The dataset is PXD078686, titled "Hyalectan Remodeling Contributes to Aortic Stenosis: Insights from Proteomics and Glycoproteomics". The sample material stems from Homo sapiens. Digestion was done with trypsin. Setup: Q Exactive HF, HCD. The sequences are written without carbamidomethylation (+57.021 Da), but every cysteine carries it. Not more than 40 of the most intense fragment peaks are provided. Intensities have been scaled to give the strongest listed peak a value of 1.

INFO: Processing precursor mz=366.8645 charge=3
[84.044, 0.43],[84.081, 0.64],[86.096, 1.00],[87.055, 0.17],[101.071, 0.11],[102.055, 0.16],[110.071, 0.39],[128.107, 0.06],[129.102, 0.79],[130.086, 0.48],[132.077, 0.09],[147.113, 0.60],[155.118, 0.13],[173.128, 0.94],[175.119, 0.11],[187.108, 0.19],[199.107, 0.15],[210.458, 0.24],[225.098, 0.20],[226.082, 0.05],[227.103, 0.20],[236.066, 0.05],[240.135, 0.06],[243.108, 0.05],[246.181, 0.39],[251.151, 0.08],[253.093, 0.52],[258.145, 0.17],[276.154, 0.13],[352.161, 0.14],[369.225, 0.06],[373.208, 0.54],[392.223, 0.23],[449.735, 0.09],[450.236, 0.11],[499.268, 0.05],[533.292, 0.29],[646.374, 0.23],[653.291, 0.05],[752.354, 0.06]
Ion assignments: y1 +K at 147.113 | y2 +V at 246.181 | y5 +GTE at 533.292 | y6 +L at 646.374 | y7^2+ +H at 392.223 | y8^2+ +D at 449.735 | y9^2+ +V at 499.268 | y1-H2O at 129.102 | y1-NH3 at 130.086 | y5-H2O^2+ at 258.145 | a2 at 173.128 | internal DH-CO at 225.098 | internal HL at 251.151 | internal DH at 253.093 | internal VDH at 352.161 | Imm-E-H2O at 84.044 | Imm-K-NH3 at 84.081 | Imm-L/I at 86.096 | Imm-E at 102.055 | Imm-H at 110.071
Call: TVDHLGTEVK
Conf.: confident, 99%
Precursor mass error: -0.0 ppm
Intensity explained: 75%
Backbone bonds with an ion: 7 of 9
Source protein: Placenta-specific protein 9 (PLAC9, Q5JTB6)
Protein positions: 59-68
Neutral mass: 1097.572 Da
Residues the ladder does not order: G6-E8